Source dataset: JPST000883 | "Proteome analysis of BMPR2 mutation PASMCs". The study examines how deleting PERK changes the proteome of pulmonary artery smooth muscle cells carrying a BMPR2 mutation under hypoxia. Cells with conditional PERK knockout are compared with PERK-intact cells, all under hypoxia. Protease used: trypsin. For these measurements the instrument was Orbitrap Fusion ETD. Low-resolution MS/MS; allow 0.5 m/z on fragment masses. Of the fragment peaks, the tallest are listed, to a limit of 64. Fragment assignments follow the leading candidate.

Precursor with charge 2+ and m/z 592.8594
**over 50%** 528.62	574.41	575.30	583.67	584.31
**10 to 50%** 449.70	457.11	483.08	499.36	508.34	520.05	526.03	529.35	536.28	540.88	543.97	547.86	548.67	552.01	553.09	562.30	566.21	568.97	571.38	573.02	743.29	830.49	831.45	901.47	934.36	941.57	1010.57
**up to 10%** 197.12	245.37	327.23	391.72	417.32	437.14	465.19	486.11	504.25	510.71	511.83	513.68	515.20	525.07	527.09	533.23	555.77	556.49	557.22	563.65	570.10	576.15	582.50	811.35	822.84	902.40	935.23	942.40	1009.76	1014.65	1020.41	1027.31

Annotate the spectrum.
parent-H2O++ at 583.67, y4 at 528.62, y7 at 830.49, y8 at 901.47, b10++ at 520.05, b9 at 941.57, y7 isotope at 831.45, y6 at 743.29, y8 isotope at 902.40, b9 isotope at 942.40, y9 at 1014.65, a4 at 327.23

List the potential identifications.
VAIASTNKRPK, 99%

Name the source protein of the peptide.
Mannosidase, beta A, lysosomal-like (Manbal, A2BGN7), residues 68 to 78.

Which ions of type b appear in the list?
b9 and b10.